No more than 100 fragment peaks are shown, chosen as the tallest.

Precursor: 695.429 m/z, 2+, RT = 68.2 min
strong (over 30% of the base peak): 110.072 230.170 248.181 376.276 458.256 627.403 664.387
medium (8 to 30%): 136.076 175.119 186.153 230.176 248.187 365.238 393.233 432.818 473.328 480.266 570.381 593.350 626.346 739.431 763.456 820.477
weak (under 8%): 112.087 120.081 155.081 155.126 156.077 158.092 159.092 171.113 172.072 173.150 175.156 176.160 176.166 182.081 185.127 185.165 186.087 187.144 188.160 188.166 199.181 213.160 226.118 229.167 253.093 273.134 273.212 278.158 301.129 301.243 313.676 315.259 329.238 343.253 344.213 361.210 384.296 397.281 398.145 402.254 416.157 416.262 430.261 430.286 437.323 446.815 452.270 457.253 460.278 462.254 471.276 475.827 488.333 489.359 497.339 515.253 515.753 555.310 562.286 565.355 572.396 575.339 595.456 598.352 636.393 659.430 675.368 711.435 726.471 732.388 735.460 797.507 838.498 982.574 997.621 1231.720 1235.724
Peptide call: [+229.1629]-YSLAVGPPK[+229.1629] - 0.99
Modified residues: a TMT 6/10/11-plex tag on the N-terminus and a TMT 6/10/11-plex tag on K9
Formula: C60[13C]8H110N12[15N]2O16
Theoretical neutral mass: 1388.8433 Da
Bonds covered: 8 of 8
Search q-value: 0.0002
From protein: Protein SPT2 homolog (SPTY2D1, Q68D10)
Location: 23-31
Precursor neutral mass: 1388.843 Da
Stretches of unproven order: none
Fragment assignments: whole tag 230.170 | b4+ 664.387 | y4+ 627.403 | y1+ 376.276 | y2+ 473.328 | b3+ 593.350 | b2+ 480.266 | y3+ 570.381 | b1+ 393.233 | b6+ 820.477 | b5+ 763.456 | immonium Y 136.076 | a1+ 365.238 | a3+ 565.355 | y5+ 726.471 | a4+ 636.393 | a2+ 452.270 | y6+ 797.507 | a5+ 735.460 | b2-H2O+ 462.254 | b3-H2O+ 575.339 | y8+ 997.621

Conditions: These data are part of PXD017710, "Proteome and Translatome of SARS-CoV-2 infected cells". The material is from Homo sapiens. Recorded for this sample: run type: fraction series; material: cells; fraction: 6. Protein digestion was performed with trypsin. Acquisition: HCD on Q Exactive HF.